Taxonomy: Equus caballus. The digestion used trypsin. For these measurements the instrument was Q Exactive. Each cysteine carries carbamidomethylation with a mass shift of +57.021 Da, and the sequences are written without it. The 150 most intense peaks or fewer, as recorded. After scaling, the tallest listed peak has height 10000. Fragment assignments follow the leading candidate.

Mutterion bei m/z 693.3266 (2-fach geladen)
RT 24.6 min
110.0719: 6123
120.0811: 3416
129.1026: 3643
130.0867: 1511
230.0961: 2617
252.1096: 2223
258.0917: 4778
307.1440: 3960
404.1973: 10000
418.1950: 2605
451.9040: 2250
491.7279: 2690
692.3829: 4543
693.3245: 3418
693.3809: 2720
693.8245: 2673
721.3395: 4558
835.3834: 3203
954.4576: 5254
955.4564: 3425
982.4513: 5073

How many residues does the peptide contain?
Peptide length = 11 residues.

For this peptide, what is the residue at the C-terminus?
Lysine [K].

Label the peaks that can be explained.
y2 = 307.1440, y3 = 404.1973, b2 = 252.1096, b6 = 721.3395, b7 = 835.3834, b7^2 = 418.1950, b8 = 982.4513, b8^2 = 491.7279, y1-H2O = 129.1026, y1-NH3 = 130.0867, a8 = 954.4576, precursor^2 = 693.3245, PC-CO internal = 230.0961, PC internal = 258.0917, immonium H = 110.0719, immonium F = 120.0811, precursor^2 iso1 = 693.8245, a8 iso1 = 955.4564

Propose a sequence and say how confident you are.
- HNRTPDNFPCK (99%)

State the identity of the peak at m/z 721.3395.
m/z 721.3395, ion b6, the first 6 residues (HNRTPD), charge 1+.

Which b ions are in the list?
b2, b6, b7 and b8.

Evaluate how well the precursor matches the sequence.
Using the theoretical m/z of 693.3226, one obtains an error of +5.8 ppm.

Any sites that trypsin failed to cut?
It contains 1, located after R3.